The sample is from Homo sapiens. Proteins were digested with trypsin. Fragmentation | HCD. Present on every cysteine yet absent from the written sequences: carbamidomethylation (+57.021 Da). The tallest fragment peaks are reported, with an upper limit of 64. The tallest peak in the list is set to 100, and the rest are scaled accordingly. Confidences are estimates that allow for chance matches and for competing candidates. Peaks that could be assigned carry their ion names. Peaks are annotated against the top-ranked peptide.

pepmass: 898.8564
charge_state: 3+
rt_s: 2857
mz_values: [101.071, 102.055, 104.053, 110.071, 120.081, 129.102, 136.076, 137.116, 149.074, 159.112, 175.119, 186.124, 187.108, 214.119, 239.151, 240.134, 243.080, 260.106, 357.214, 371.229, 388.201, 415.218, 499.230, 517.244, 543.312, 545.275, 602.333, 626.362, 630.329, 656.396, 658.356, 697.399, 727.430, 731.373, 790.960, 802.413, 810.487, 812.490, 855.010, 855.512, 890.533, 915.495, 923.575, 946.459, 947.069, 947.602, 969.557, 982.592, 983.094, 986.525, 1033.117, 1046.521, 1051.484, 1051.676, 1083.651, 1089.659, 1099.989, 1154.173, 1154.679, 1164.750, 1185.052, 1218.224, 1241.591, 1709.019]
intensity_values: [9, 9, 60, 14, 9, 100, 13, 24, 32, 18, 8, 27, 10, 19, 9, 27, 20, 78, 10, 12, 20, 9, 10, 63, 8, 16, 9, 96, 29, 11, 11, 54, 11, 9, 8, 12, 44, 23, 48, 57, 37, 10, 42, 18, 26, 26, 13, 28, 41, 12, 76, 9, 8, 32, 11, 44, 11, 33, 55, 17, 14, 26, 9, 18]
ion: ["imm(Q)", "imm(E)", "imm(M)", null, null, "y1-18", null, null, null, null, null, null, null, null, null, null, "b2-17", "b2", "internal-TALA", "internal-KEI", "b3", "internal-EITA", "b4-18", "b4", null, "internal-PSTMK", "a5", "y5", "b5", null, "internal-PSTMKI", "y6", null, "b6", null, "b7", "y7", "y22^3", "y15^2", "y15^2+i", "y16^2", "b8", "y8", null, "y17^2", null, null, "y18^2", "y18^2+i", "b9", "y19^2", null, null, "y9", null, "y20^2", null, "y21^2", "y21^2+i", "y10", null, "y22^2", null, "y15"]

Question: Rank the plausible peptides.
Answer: MQKEITALAPSTMKIKIIAPPERK
Assignment confidence: secure
Other possibilities: none